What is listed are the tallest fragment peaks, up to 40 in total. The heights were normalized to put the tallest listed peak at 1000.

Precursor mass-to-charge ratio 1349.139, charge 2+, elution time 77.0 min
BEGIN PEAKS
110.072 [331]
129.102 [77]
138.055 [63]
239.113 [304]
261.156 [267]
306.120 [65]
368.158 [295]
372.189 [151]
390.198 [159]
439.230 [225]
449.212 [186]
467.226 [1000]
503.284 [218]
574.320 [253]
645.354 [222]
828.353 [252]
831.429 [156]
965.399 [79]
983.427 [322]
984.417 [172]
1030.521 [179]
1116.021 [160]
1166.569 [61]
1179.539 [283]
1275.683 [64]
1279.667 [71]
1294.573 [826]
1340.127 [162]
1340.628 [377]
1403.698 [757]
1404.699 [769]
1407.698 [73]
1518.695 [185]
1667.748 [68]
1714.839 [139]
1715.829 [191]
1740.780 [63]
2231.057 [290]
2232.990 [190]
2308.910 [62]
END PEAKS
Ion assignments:
mz,ion
110.072,Imm-H
129.102,y1-H2O
239.113,b2
261.156,y2
368.158,b3
372.189,y3-H2O
390.198,y3
439.230,a4
449.212,b4-H2O
467.226,b4
503.284,y4
574.320,y5
645.354,y6
831.429,y7
965.399,b9-H2O
983.427,b9
1030.521,y9
1116.021,y20²⁺
1179.539,b11
1294.573,b12
1340.127,precursor-H2O²⁺
1340.628,precursor-NH3²⁺
1403.698,y12
1404.699,y12 M+1
1518.695,y13
1667.748,b15
1714.839,y15
1715.829,y15 M+1
2231.057,y20
Possible identities:
1. HTEVPTGTC[Carbamidomethyl]PVDPFEAQWAALENK [secure, 99%]
PTMs: carbamidomethylation on C9; Chemical formula: C119H177N31O39S; Calculated mass: 2696.2541 Da; Backbone bonds with an ion: 13 of 23; Source protein: Protein numb homolog (NUMB, P49757); Order not fixed by the main ion series: H1-T2, P5-C9, P10-V11, P13-E15, A16-Q17, N23-K24

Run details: Source species: Homo sapiens. Protease: trypsin. Ion dissociation was performed by HCD.